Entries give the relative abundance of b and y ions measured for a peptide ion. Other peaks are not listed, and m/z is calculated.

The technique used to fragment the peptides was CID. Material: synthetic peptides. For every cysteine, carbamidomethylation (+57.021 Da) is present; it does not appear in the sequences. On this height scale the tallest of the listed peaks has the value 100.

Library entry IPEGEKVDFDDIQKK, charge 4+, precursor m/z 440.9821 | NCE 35
Masse 138.1075, Int. 1 y2++;
Masse 147.1128, Int. 5 y1+;
Masse 202.1368, Int. 2 y3++;
Masse 211.1306, Int. 12 y5+++;
Masse 211.1441, Int. 12 b2+;
Masse 249.4729, Int. 2 y6+++;
Masse 258.6788, Int. 52 y4++;
Masse 275.2078, Int. 3 y2+;
Masse 298.4958, Int. 1 y7+++;
Masse 316.1923, Int. 41 y5++;
Masse 327.6765, Int. 79 b6++;
Masse 336.8381, Int. 1 y8+++;
Masse 340.1867, Int. 6 b3+;
Masse 369.8609, Int. 20 y9+++;
Masse 373.7058, Int. 4 y6++;
Masse 377.2107, Int. 6 b7++;
Masse 397.2082, Int. 8 b4+;
Masse 403.2664, Int. 15 y3+;
Masse 412.5592, Int. 5 y10+++;
Masse 434.7242, Int. 2 b8++;
Masse 447.2400, Int. 29 y7++;
Masse 455.5734, Int. 1 y11+++;
Masse 504.7535, Int. 30 y8++;
Masse 508.2584, Int. 4 b9++;
Masse 516.3504, Int. 7 y4+;
Masse 526.2507, Int. 5 b5+;
Masse 538.9385, Int. 6 b14+++;
Masse 549.9457, Int. 9 y14+++;
Masse 554.2877, Int. 19 y9++;
Masse 565.7719, Int. 37 b10++;
Masse 618.3351, Int. 4 y10++;
Masse 623.2853, Int. 100 b11++;
Masse 631.3774, Int. 8 y5+;
Masse 654.3457, Int. 53 b6+;
Masse 679.8273, Int. 2 b12++;
Masse 711.3672, Int. 39 y12++;
Masse 743.8566, Int. 2 b13++;
Masse 746.4043, Int. 4 y6+;
Masse 753.4141, Int. 3 b7+;
Masse 775.8885, Int. 9 y13++;
Masse 824.4149, Int. 1 y14++;
Masse 868.4411, Int. 1 b8+;
Masse 893.4727, Int. 2 y7+;
Masse 1008.4996, Int. 1 y8+;
Masse 1015.5095, Int. 1 b9+;
Masse 1107.5681, Int. 1 y9+;
Masse 1130.5364, Int. 1 b10+;
Masse 1245.5634, Int. 1 b11+;
Masse 1358.6475, Int. 1 b12+

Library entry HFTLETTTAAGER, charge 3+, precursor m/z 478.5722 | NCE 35
Masse 143.0709, Int. 1 b2++;
Masse 175.1190, Int. 5 y1+;
Masse 181.0951, Int. 1 y3++;
Masse 250.1368, Int. 1 b4++;
Masse 252.1323, Int. 3 y5++;
Masse 285.1346, Int. 1 b2+;
Masse 302.6561, Int. 14 y6++;
Masse 304.1616, Int. 7 y2+;
Masse 314.6581, Int. 1 b5++;
Masse 353.1799, Int. 6 y7++;
Masse 361.1830, Int. 70 y3+;
Masse 365.1819, Int. 5 b6++;
Masse 403.7038, Int. 4 y8++;
Masse 415.7058, Int. 7 b7++;
Masse 432.2201, Int. 76 y4+;
Masse 499.2664, Int. 2 b4+;
Masse 501.7482, Int. 65 b9++;
Masse 503.2572, Int. 44 y5+;
Masse 524.7671, Int. 1 y10++;
Masse 537.2667, Int. 100 b10++;
Masse 565.7775, Int. 16 b11++;
Masse 575.2910, Int. 1 y11++;
Masse 604.3049, Int. 20 y6+;
Masse 628.3090, Int. 7 b5+;
Masse 630.2988, Int. 6 b12++;
Masse 705.3526, Int. 3 y7+;
Masse 729.3566, Int. 5 b6+;
Masse 806.4003, Int. 1 y8+;
Masse 830.4043, Int. 5 b7+;
Masse 931.4520, Int. 2 b8+;
Masse 935.4429, Int. 1 y9+;
Masse 1002.4891, Int. 1 b9+;
Masse 1073.5262, Int. 1 b10+

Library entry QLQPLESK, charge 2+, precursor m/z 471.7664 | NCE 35
Masse 147.1128, Int. 1 y1+;
Masse 234.1448, Int. 20 y2+;
Masse 238.6394, Int. 1 y4++;
Masse 242.1499, Int. 6 b2+;
Masse 287.1658, Int. 1 y5++;
Masse 351.1951, Int. 3 y6++;
Masse 363.1874, Int. 6 y3+;
Masse 370.2085, Int. 5 b3+;
Masse 407.7371, Int. 1 y7++;
Masse 476.2715, Int. 1 y4+;
Masse 573.3243, Int. 100 y5+;
Masse 580.3453, Int. 1 b5+;
Masse 701.3828, Int. 13 y6+;
Masse 709.3879, Int. 5 b6+;
Masse 796.4199, Int. 2 b7+;
Masse 814.4669, Int. 1 y7+

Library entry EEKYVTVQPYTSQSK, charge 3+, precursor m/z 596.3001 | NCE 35
Masse 181.6053, Int. 1 y3++;
Masse 194.0974, Int. 1 b3++;
Masse 225.1214, Int. 1 y4++;
Masse 234.1448, Int. 1 y2+;
Masse 259.0925, Int. 1 b2+;
Masse 275.6290, Int. 1 b4++;
Masse 275.6452, Int. 1 y5++;
Masse 325.1632, Int. 1 b5++;
Masse 362.2034, Int. 1 y3+;
Masse 375.6871, Int. 1 b6++;
Masse 387.1874, Int. 1 b3+;
Masse 405.7032, Int. 60 y7++;
Masse 425.2213, Int. 4 b7++;
Masse 449.2354, Int. 3 y4+;
Masse 469.7325, Int. 17 y8++;
Masse 489.2505, Int. 35 b8++;
Masse 519.2667, Int. 3 y9++;
Masse 537.7769, Int. 1 b9++;
Masse 550.2507, Int. 6 b4+;
Masse 550.2831, Int. 6 y5+;
Masse 619.3086, Int. 2 b10++;
Masse 619.3248, Int. 2 y11++;
Masse 649.3192, Int. 2 b5+;
Masse 669.8325, Int. 1 b11++;
Masse 713.3464, Int. 4 y6+;
Masse 713.3484, Int. 4 b12++;
Masse 750.3668, Int. 2 b6+;
Masse 764.9039, Int. 2 y13++;
Masse 777.3777, Int. 1 b13++;
Masse 810.3992, Int. 100 y7+;
Masse 820.8937, Int. 1 b14++;
Masse 829.4252, Int. 1 y14++;
Masse 849.4352, Int. 8 b7+;
Masse 938.4578, Int. 8 y8+;
Masse 977.4938, Int. 11 b8+;
Masse 1037.5262, Int. 1 y9+;
Masse 1074.5466, Int. 1 b9+;
Masse 1138.5739, Int. 1 y10+;
Masse 1237.6100, Int. 1 b10+;
Masse 1237.6423, Int. 1 y11+

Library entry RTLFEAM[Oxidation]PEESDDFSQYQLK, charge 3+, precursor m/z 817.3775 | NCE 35
Masse 258.1561, Int. 1 b2+;
Masse 259.6579, Int. 1 b4++;
Masse 260.1969, Int. 8 y2+;
Masse 276.1630, Int. 1 y4++;
Masse 359.6978, Int. 1 b6++;
Masse 371.2401, Int. 7 b3+;
Masse 383.7083, Int. 1 y6++;
Masse 388.2554, Int. 13 y3+;
Masse 433.2155, Int. 15 b7++;
Masse 514.7560, Int. 2 y8++;
Masse 518.3085, Int. 7 b4+;
Masse 546.2631, Int. 7 b9++;
Masse 551.3188, Int. 49 y4+;
Masse 572.2695, Int. 2 y9++;
Masse 610.7844, Int. 23 b10++;
Masse 615.7855, Int. 7 y10++;
Masse 647.3511, Int. 11 b5+;
Masse 654.3005, Int. 17 b11++;
Masse 679.3774, Int. 18 y5+;
Masse 680.3068, Int. 13 y11++;
Masse 711.8139, Int. 14 b12++;
Masse 718.3882, Int. 18 b6+;
Masse 766.4094, Int. 56 y6+;
Masse 769.3274, Int. 29 b13++;
Masse 793.3545, Int. 100 y13++;
Masse 842.8616, Int. 60 b14++;
Masse 865.4236, Int. 90 b7+;
Masse 886.3776, Int. 25 b15++;
Masse 902.3907, Int. 6 y15++;
Masse 913.4778, Int. 17 y7+;
Masse 950.4069, Int. 58 b16++;
Masse 966.9120, Int. 2 y16++;
Masse 1028.5048, Int. 19 y8+;
Masse 1091.5190, Int. 8 b9+;
Masse 1095.9679, Int. 54 b18++;
Masse 1096.9883, Int. 27 y18++;
Masse 1143.5317, Int. 27 y9+;
Masse 1152.5099, Int. 56 b19++;
Masse 1220.5616, Int. 5 b10+;
Masse 1230.5637, Int. 17 y10+;
Masse 1307.5936, Int. 1 b11+;
Masse 1359.6063, Int. 9 y11+;
Masse 1422.6206, Int. 1 b12+;
Masse 1488.6489, Int. 1 y12+;
Masse 1537.6475, Int. 2 b13+;
Masse 1585.7017, Int. 7 y13+;
Masse 1684.7159, Int. 1 b14+;
Masse 1771.7479, Int. 1 b15+

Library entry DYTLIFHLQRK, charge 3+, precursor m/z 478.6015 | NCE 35
Masse 147.1128, Int. 1 y1+;
Masse 216.1399, Int. 1 y3++;
Masse 272.6819, Int. 1 y4++;
Masse 279.0975, Int. 10 b2+;
Masse 303.2139, Int. 1 y2+;
Masse 341.2114, Int. 1 y5++;
Masse 380.1452, Int. 15 b3+;
Masse 414.7456, Int. 7 y6++;
Masse 431.2725, Int. 1 y3+;
Masse 445.7240, Int. 1 b7++;
Masse 471.2876, Int. 12 y7++;
Masse 493.2293, Int. 1 b4+;
Masse 502.2660, Int. 1 b8++;
Masse 527.8297, Int. 23 y8++;
Masse 544.3566, Int. 1 y4+;
Masse 566.2953, Int. 1 b9++;
Masse 578.3535, Int. 100 y9++;
Masse 606.3134, Int. 1 b5+;
Masse 644.3458, Int. 1 b10++;
Masse 659.8851, Int. 1 y10++;
Masse 681.4155, Int. 1 y5+;
Masse 753.3818, Int. 1 b6+;
Masse 828.4839, Int. 1 y6+;
Masse 890.4407, Int. 1 b7+;
Masse 941.5679, Int. 1 y7+;
Masse 1054.6520, Int. 1 y8+

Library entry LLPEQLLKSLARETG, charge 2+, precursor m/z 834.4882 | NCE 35
Masse 306.1296, Int. 1 y3+;
Masse 324.2282, Int. 1 b3+;
Masse 367.1956, Int. 1 y7++;
Masse 431.2431, Int. 1 y8++;
Masse 453.2708, Int. 1 b4+;
Masse 462.2307, Int. 2 y4+;
Masse 468.2999, Int. 4 b8++;
Masse 487.7851, Int. 1 y9++;
Masse 533.2678, Int. 5 y5+;
Masse 544.3271, Int. 1 y10++;
Masse 581.3293, Int. 6 b5+;
Masse 608.3564, Int. 6 y11++;
Masse 646.3519, Int. 6 y6+;
Masse 681.9270, Int. 5 b12++;
Masse 694.4134, Int. 6 b6+;
Masse 721.4041, Int. 100 y13++;
Masse 733.3839, Int. 23 y7+;
Masse 746.4483, Int. 6 b13++;
Masse 777.9461, Int. 8 y14++;
Masse 796.9722, Int. 9 b14++;
Masse 807.4974, Int. 5 b7+;
Masse 861.4789, Int. 15 y8+;
Masse 935.5924, Int. 2 b8+;
Masse 974.5629, Int. 11 y9+;
Masse 1022.6245, Int. 2 b9+;
Masse 1087.6470, Int. 6 y10+;
Masse 1135.7085, Int. 2 b10+;
Masse 1206.7456, Int. 2 b11+;
Masse 1215.7056, Int. 3 y11+;
Masse 1344.7482, Int. 1 y12+;
Masse 1362.8468, Int. 1 b12+;
Masse 1441.8009, Int. 7 y13+;
Masse 1491.8893, Int. 1 b13+

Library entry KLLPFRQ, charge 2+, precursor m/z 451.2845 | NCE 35
Masse 147.0764, Int. 2 y1+;
Masse 242.1863, Int. 8 b2+;
Masse 274.1530, Int. 3 y4++;
Masse 300.1994, Int. 1 b5++;
Masse 303.1775, Int. 1 y2+;
Masse 330.6950, Int. 3 y5++;
Masse 355.2704, Int. 22 b3+;
Masse 378.2500, Int. 5 b6++;
Masse 387.2371, Int. 5 y6++;
Masse 547.2987, Int. 100 y4+;
Masse 599.3915, Int. 1 b5+;
Masse 660.3828, Int. 68 y5+;
Masse 755.4927, Int. 4 b6+;
Masse 773.4669, Int. 51 y6+

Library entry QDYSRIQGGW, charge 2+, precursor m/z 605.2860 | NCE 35
Masse 205.0972, Int. 70 y1+;
Masse 244.0928, Int. 23 b2+;
Masse 262.1186, Int. 29 y2+;
Masse 319.1401, Int. 100 y3+;
Masse 358.6956, Int. 1 y6++;
Masse 382.1903, Int. 2 b6++;
Masse 402.2116, Int. 1 y7++;
Masse 407.1561, Int. 20 b3+;
Masse 446.2196, Int. 10 b7++;
Masse 447.1987, Int. 68 y4+;
Masse 483.7432, Int. 15 y8++;
Masse 503.2411, Int. 35 b9++;
Masse 541.2567, Int. 3 y9++;
Masse 560.2827, Int. 29 y5+;
Masse 650.2892, Int. 15 b5+;
Masse 716.3839, Int. 24 y6+;
Masse 763.3734, Int. 49 b6+;
Masse 803.4158, Int. 44 y7+;
Masse 891.4319, Int. 100 b7+;
Masse 948.4534, Int. 16 b8+;
Masse 966.4792, Int. 51 y8+;
Masse 1005.4749, Int. 29 b9+;
Masse 1081.5061, Int. 6 y9+

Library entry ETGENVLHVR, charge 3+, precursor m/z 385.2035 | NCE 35
Masse 175.1190, Int. 1 y1+;
Masse 206.1268, Int. 2 y3++;
Masse 231.0975, Int. 1 b2+;
Masse 262.6688, Int. 11 y4++;
Masse 274.1874, Int. 1 y2+;
Masse 288.1190, Int. 1 b3+;
Masse 312.2030, Int. 25 y5++;
Masse 369.2245, Int. 1 y6++;
Masse 411.2463, Int. 1 y3+;
Masse 417.1616, Int. 1 b4+;
Masse 433.7458, Int. 8 y7++;
Masse 440.7116, Int. 1 b8++;
Masse 462.2565, Int. 100 y8++;
Masse 490.2458, Int. 1 b9++;
Masse 524.3303, Int. 1 y4+;
Masse 531.2045, Int. 1 b5+;
Masse 630.2729, Int. 1 b6+;
Masse 737.4417, Int. 1 y6+;
Masse 743.3570, Int. 1 b7+;
Masse 923.5057, Int. 1 y8+

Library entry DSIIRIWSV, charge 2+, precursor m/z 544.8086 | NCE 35
Masse 203.0663, Int. 4 b2+;
Masse 205.1183, Int. 51 y2+;
Masse 316.1503, Int. 18 b3+;
Masse 387.2371, Int. 2 y6++;
Masse 391.1976, Int. 22 y3+;
Masse 429.2344, Int. 14 b4+;
Masse 442.7531, Int. 7 b7++;
Masse 443.7791, Int. 22 y7++;
Masse 486.2691, Int. 66 b8++;
Masse 504.2816, Int. 15 y4+;
Masse 585.3355, Int. 15 b5+;
Masse 660.3828, Int. 30 y5+;
Masse 698.4196, Int. 33 b6+;
Masse 773.4669, Int. 46 y6+;
Masse 884.4988, Int. 100 b7+;
Masse 886.5509, Int. 4 y7+;
Masse 971.5309, Int. 18 b8+;
Masse 973.5829, Int. 1 y8+